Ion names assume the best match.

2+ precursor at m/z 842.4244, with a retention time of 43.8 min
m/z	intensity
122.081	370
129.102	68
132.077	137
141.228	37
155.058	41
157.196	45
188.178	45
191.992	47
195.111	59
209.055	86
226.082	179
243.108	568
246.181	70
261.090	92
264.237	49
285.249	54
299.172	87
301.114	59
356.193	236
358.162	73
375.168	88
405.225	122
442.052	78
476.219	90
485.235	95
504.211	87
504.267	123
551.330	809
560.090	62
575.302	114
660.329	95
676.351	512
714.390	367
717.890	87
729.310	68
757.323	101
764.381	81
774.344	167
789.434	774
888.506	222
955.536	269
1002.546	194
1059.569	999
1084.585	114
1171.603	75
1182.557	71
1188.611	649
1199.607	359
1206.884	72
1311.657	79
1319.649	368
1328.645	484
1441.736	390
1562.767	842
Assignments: 129.102 -> y1-H2O | 226.082 -> b2-NH3 | 243.108 -> b2 | 356.193 -> b3 | 358.162 -> int. IED | 405.225 -> int. PGHI | 485.235 -> b4 | 551.330 -> y5 | 714.390 -> y6 | 729.310 -> b6 | 955.536 -> y8 | 1084.585 -> y9 | 1199.607 -> y10 | 1328.645 -> y11 | 1441.736 -> y12
Peptide matches: {"NQIEDELQYPGHIK": "near certain, 99%"}
Error: +4.7 ppm
Bonds covered: 7 of 13
From protein: Ribonuclease Y (rny, P67277)
Location: 492-505
Precursor neutral mass: 1682.834 Da
Stretches of unproven order: N1-Q2, L7-Q8, P10-K14

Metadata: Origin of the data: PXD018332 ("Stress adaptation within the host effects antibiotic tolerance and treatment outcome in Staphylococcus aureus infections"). Species sampled: Staphylococcus aureus. Conditions of this sample: extract: insoluble protein fraction, trypsin digest. The protease here was trypsin. The experiment used Q Exactive as its mass spectrometer.